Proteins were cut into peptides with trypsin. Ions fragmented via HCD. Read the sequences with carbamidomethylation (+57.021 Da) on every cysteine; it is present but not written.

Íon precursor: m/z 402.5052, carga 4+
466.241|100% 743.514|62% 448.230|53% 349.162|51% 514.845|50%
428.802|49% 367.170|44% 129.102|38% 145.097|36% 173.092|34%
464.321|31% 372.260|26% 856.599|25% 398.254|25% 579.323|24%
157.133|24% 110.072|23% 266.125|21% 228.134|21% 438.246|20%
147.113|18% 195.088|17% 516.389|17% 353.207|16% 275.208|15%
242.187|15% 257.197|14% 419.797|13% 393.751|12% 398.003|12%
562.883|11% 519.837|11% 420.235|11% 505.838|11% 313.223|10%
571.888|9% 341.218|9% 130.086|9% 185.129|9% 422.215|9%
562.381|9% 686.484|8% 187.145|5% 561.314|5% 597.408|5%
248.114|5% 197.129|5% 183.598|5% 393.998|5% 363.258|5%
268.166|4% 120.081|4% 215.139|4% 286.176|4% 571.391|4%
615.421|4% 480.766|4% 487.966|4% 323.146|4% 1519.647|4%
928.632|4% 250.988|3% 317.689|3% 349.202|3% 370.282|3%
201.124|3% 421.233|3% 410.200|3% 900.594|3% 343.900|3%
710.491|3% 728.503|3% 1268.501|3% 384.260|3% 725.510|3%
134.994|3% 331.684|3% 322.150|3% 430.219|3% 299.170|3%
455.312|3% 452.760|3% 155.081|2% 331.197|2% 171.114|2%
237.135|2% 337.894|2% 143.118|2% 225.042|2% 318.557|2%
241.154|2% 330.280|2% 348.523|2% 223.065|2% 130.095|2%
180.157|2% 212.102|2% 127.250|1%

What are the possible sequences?
1. HGATVLTALGGILKKK (high)

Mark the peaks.
imm. H = 110.072; y1-H2O+ = 129.102; y1-NH3+ = 130.086; int LG-CO = 143.118; int AT-CO = 145.097; y1+ = 147.113; int AT-H2O = 155.081; int AL-CO = 157.133; int LG = 171.114; int AT = 173.092; int AL = 185.129; int LT-CO = 187.145; b2+ = 195.088; int LT-H2O = 197.129; int TV = 201.124; int LT = 215.139; int LGG = 228.134; int LK = 242.187; b3-H2O+ = 248.114; y2-H2O+ = 257.197; b3+ = 266.125; int LTA-H2O = 268.166; y2+ = 275.208; int LTA = 286.176; int ALGG = 299.170; b7-H2O++ = 331.684; int LGGI = 341.218; b4-H2O+ = 349.162; b4+ = 367.170; int LKK = 370.282; y7++ = 372.260; p-H2O++++ = 398.003; p-NH3++++ = 398.254; y8++ = 428.802; a5+ = 438.246; b5-H2O+ = 448.230; y9++ = 464.321; b5+ = 466.241; b11-H2O++ = 480.766; y10-H2O++ = 505.838; y10++ = 514.845; y4+ = 516.389; b6-H2O+ = 561.314; y11-H2O++ = 562.381; y11-H2O++ 13C = 562.883; y11++ = 571.391; b6+ = 579.323; y7+ = 743.514; y8+ = 856.599

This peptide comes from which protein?
Myoglobin (MB, P02144), residues 65 to 80.

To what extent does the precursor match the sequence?
The calculated value is m/z 402.5055, and the resulting error is -0.8 ppm.

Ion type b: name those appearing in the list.
b2, b3, b4, b5 and b6.

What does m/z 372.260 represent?
What appears at m/z 372.260 is y7++, namely the last 7 residues (GGILKKK), charge 2+.